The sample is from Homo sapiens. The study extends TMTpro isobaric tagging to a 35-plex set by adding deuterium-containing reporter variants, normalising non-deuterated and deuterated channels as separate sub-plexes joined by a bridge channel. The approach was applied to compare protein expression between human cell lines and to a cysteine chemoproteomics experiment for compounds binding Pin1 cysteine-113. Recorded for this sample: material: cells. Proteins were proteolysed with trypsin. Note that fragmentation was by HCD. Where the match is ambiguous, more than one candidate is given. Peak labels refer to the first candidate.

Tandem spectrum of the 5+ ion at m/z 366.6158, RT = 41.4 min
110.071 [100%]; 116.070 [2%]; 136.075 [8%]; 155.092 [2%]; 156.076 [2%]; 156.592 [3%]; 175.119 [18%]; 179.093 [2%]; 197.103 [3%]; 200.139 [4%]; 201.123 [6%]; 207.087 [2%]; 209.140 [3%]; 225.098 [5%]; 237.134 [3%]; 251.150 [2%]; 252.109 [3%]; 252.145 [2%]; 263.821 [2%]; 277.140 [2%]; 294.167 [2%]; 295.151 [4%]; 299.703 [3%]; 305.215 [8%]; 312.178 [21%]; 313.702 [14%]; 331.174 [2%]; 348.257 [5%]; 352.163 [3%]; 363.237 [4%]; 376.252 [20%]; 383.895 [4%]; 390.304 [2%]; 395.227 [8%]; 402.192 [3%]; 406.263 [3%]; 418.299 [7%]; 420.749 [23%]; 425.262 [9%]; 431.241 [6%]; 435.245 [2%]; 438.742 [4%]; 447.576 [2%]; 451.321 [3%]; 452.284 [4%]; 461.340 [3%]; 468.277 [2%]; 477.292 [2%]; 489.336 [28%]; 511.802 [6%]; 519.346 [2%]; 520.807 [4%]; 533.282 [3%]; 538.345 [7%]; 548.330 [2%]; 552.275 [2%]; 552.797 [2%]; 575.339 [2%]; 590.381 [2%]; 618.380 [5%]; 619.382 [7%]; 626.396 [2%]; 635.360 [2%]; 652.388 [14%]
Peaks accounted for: imm. H at 110.071, b2 at 489.336, b5++ at 420.749, y2 at 312.178, b1 at 376.252, y1 at 175.119, y5 at 652.388, b3++ at 313.702, y3 at 425.262, intact tag at 305.215, y6++ at 395.227, y4 at 538.345, b9+++ at 431.241, b7-H2O++ at 511.802, int. LS at 201.123, a1 at 348.257, int. SH at 225.098, y2-NH3 at 295.151, y7++ at 438.742, b7++ at 520.807, b4++ at 363.237, y2++ at 156.592, int. HN at 252.109, int. HVD at 352.163, a2 at 461.340, int. HV-CO at 209.140, int. SH-CO at 197.103, int. HV at 237.134, y5-NH3 at 635.360, y6+++ at 263.821, b3 at 626.396, int. SH-H2O at 207.087, b6++ at 477.292, int. LH at 251.150, y9++ at 552.797, y2-H2O at 294.167, y11+++ at 447.576
Peptide: (tmtpro)-ALHVDLSHNLIHR
Confidence in the match: confident
Other candidates: none in contention
Modified residues: a TMTpro tag on the N-terminus
Calculated monoisotopic mass: 1828.0392 Da
Error: +1.8 ppm
Source protein: Tsukushi (TSKU, Q8WUA8)
Organism: Homo sapiens
Observed mass: 1828.043 Da
Residues the ladder does not order: none